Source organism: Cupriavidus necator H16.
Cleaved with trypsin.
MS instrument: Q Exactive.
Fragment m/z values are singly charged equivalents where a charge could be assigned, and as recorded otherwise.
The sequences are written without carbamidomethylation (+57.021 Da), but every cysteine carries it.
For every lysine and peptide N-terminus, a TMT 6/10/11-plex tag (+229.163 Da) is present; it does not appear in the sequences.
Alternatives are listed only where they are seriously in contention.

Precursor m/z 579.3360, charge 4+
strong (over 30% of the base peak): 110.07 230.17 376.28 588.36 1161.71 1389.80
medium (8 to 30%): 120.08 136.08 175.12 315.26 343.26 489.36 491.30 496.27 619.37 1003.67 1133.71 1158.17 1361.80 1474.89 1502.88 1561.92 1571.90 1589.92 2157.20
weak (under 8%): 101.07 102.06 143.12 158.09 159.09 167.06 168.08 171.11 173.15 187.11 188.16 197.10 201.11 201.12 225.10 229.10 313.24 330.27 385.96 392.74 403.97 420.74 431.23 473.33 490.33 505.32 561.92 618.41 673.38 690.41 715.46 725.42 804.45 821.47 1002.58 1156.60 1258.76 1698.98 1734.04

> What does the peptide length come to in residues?
14 amino acid residues.

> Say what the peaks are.
y1 +K 376.28, y2 +D 491.30, y3 +P 588.36, y4 +H 725.42, b1 +I 343.26, b2 +F 490.33, b3 +E 619.37, b4 +A 690.41, b5 +N 804.45, b6 +K 1161.71, b7 +P 1258.76, b8 +M 1389.80, b9 +L 1502.88, b10 +S 1589.92, b10-H2O 1571.90, a1 315.26, a6 1133.71, a8 1361.80, a9 1474.89, a10 1561.92, int SH-CO 197.10, int PM-CO 201.11, int LS 201.12, int SH 225.10, int PM 229.10, imm. E 102.06, imm. H 110.07, imm. F 120.08, whole tag 230.17

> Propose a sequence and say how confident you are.
IFEANKPMLSHPDK (prob. 99%)